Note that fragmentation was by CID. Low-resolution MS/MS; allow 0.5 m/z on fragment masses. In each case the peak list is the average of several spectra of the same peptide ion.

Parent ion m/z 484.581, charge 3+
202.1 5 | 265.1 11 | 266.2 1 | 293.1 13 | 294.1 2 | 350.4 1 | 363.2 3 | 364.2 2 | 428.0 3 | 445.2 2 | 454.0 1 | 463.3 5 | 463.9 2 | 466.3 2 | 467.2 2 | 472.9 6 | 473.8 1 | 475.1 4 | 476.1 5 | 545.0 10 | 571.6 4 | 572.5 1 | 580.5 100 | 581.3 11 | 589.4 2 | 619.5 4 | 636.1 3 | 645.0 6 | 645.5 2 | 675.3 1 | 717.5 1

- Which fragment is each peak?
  [(265.1, "a2"), (293.1, "b2"), (363.2, "y3"), (428.0, "y7 2+"), (463.3, "y8 2+"), (545.0, "y9 2+"), (580.5, "y10 2+"), (589.4, "y5"), (645.0, "y11 2+")]

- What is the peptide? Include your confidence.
  YEAYAHQLLTSR
Probability: 99%